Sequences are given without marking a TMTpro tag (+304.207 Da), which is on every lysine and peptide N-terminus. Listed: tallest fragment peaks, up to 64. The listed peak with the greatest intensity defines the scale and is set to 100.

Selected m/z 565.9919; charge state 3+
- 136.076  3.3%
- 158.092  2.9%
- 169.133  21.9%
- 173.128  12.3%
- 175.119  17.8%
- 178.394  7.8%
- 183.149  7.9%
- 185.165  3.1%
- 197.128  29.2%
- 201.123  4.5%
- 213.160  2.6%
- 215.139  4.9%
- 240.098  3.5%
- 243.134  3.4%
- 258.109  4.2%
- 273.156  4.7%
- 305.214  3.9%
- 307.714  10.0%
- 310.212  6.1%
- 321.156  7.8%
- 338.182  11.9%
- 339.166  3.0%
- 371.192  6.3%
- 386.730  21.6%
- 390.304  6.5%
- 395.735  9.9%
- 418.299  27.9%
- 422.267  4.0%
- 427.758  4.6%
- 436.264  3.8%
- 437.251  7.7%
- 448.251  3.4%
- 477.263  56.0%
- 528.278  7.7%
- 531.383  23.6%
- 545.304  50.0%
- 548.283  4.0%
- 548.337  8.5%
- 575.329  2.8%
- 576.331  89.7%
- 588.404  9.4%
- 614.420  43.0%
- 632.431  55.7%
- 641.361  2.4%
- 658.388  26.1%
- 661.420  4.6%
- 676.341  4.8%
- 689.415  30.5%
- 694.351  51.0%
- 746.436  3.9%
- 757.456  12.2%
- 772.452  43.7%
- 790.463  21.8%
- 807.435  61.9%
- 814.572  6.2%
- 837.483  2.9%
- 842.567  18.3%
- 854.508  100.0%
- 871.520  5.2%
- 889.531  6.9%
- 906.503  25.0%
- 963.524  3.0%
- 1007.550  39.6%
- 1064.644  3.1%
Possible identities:
#1 GDVITVLEQVYR (confidence 99%)
PTMs: only the fixed ones
Elemental formula: C70[13C]7H127N17[15N]2O23
Precursor error: +0.6 ppm
Intensity explained: 53%
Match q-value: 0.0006
Protein: Class E vacuolar protein-sorting machinery protein HSE1 (HSE1, P38753)
Position in protein: 241-252
Neutral mass: 1694.954 Da
Order not fixed by the main ion series: G1-D2, E8-Q9
Identified fragments: 136.076 immonium Y; 158.092 y1-NH3; 173.128 int TV-CO; 175.119 y1; 185.165 int VI-CO; 197.128 int IT-H2O; 201.123 int TV; 213.160 int VI; 215.139 int IT; 240.098 int EQ-H2O; 243.134 int LE; 258.109 int EQ; 305.214 cleaved tag; 321.156 y2-NH3; 338.182 y2; 339.166 y5-NH3(2+); 371.192 int LEQ; 437.251 y3; 477.263 b2; 548.283 y4-NH3; 548.337 a3; 576.331 b3; 661.420 a4; 676.341 y5-H2O; 689.415 b4; 694.351 y5; 772.452 b5-H2O; 790.463 b5; 807.435 y6; 871.520 b6-H2O; 889.531 b6; 906.503 y7; 1007.550 y8

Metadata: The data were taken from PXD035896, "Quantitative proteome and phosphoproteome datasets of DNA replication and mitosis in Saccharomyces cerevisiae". Material from Saccharomyces cerevisiae was analysed. The study profiles proteome and phosphoproteome changes during S-phase progression and mitotic arrest in budding yeast. Triplicate cultures were synchronized in G1 with alpha factor and released into fresh medium (harvested at 30 and 40 min, early and late S-phase) or into nocodazole (harvested at 90 min, mitotic arrest). Samples were multiplexed with TMT isobaric tags. Conditions of this sample: strain: W303; material: cells; genotype: wild type; medium: YEPD (yeast extract, peptone, glucose); method: TMT isobaric labelling. Proteins were proteolysed with trypsin. Method used for fragmentation: HCD.